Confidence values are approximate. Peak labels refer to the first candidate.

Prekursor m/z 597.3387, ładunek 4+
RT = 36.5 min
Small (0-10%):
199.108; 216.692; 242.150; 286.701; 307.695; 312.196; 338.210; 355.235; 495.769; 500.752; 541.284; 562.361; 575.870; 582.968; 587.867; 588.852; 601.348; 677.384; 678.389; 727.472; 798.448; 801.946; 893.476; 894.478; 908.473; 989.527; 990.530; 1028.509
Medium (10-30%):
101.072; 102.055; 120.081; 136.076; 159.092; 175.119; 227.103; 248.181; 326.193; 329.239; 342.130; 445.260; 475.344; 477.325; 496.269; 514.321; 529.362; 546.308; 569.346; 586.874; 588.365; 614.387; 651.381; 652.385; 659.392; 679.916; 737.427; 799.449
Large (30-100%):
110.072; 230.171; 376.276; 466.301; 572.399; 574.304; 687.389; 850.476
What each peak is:
- 101.072: Imm-Q
- 102.055: Imm-E
- 159.092: Imm-W
- 199.108: internal PE-CO
- 227.103: internal PE
- 230.171: whole tag
- 286.701: y(3)^2+
- 342.130: internal PED
- 376.276: y(1)
- 445.260: b(2)
- 475.344: y(2)
- 529.362: y(5)^2+
- 546.308: a(3)
- 572.399: y(3)
- 574.304: b(3)
- 586.874: y(6)^2+
- 601.348: internal DK(+229.16)Q
- 659.392: a(4)
- 679.916: y(7)^2+
- 687.389: b(4)
- 737.427: y(8)^2+
- 801.946: y(9)^2+
- 850.476: y(10)^2+
- 1028.509: b(7)
Likeliest peptide: (+229.16)-SQELPEDWDK(+229.16)QPVK(+229.16)
Posterior probability: 99%
Mods: a TMT 6/10/11-plex tag on the N-terminus, a TMT 6/10/11-plex tag on K10 and a TMT 6/10/11-plex tag on K14
Molecular formula: C99[13C]12H175N22[15N]3O32
Precursor mass error: +4.5 ppm
Intensity explained: 54%
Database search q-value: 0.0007
From protein: Protein disulfide-isomerase (P4hb, P04785)
Location: 359-372
Measured neutral mass: 2385.326 Da
Residues whose order the peaks leave open: S1-Q2, K10-Q11

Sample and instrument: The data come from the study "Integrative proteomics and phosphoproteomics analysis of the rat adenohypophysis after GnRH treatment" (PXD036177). Organism(s): Rattus norvegicus. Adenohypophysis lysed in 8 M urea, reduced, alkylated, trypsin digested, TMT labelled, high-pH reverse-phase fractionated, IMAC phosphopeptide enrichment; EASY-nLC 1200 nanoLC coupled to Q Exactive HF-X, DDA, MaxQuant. Sample conditions: material: adenohypophysis; multiplexed conditions: negative control and GnRH (gonadorelin) treated. Digested with trypsin. Precursors were fragmented using HCD.